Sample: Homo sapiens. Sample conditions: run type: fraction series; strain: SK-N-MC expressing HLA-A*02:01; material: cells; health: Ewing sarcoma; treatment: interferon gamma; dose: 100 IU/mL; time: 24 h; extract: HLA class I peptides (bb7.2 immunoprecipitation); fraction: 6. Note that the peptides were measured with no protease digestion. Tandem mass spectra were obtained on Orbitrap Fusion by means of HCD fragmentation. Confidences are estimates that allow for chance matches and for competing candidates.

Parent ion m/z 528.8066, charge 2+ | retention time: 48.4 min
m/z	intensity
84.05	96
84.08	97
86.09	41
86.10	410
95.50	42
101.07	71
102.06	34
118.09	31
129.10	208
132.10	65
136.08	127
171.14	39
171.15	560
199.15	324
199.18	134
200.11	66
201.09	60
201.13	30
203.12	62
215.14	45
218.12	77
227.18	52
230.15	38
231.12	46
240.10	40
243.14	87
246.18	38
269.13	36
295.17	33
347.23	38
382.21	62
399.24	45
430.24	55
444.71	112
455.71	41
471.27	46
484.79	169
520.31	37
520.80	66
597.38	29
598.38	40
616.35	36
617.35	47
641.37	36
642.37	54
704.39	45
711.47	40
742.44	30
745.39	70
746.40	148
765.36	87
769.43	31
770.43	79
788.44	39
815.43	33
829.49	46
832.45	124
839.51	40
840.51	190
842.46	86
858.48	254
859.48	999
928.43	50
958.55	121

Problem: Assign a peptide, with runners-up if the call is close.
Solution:
* VVLERIEQA - 0.99

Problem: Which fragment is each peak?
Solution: a2 = 171.15, imm(L/I) = 86.10, b2 = 199.15, y7 = 858.48, imm(E-H2O) = 84.05, y2 = 218.12, imm(Q) = 101.07, y6 = 745.39, y2-H2O = 200.11, y2-NH3 = 201.09, internal-LER = 399.24, b7 = 839.51, y5 = 616.35, imm(E) = 102.06, b5 = 597.38

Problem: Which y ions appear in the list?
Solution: y2, y5, y6 and y7.